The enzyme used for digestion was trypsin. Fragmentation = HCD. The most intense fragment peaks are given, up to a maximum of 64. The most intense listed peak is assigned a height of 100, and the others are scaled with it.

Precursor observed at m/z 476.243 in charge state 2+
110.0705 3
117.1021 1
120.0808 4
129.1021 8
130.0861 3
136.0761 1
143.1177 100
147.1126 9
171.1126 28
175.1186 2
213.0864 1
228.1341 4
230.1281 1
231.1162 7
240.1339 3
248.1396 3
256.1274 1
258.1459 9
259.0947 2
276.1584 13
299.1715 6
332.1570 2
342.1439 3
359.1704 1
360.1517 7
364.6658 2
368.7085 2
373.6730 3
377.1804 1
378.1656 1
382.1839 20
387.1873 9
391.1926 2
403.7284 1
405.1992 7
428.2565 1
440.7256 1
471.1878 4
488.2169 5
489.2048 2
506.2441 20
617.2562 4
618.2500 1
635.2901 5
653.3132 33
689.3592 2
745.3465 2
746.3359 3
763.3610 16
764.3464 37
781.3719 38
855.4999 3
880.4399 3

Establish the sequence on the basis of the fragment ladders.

The neutral mass calculated from the precursor m/z 476.243 and charge 2+ is 950.471 Da.

Stepping through the y ions from the C-terminus, beginning from water plus a proton (19.018):
y1 147.1126: +128.0948 = K
y2 276.1584: +129.0458 = E
y3 405.1992: +129.0408 = E
y4 506.2441: +101.0449 = T
y5 653.3132: +147.0691 = F
y6 781.3719: +128.0587 = Q
y7 880.4399: +99.0680 = V
Last y -> MH+ (whole peptide): 71.04 = A

b series, reading in from the N-terminus, initial value a proton (1.007):
b2 171.1126: +170.1053 = a gap consistent with A + V, or G + L/I
b3 299.1715: +128.0589 = Q

Calculated mass 950.471 Da; matched peptide AVQFTEEK.

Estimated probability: 99%
Assignments: 147.1126 y1 +K, 276.1584 y2 +E, 405.1992 y3 +E, 506.2441 y4 +T, 653.3132 y5 +F, 781.3719 y6 +Q, 391.1926 y6 2+, 880.4399 y7 +V, 440.7256 y7 2+, 171.1126 b2 +AV, 299.1715 b3 +Q, 129.1021 y1-H2O, 130.0861 y1-NH3, 258.1459 y2-H2O, 387.1873 y3-H2O, 763.3610 y6-H2O, 764.3464 y6-NH3, 382.1839 y6-H2O 2+, 143.1177 a2, 228.1341 internal VQ, 259.0947 internal EE, 359.1704 internal QFT-H2O, 377.1804 internal QFT, 378.1656 internal FTE, 120.0808 Imm-F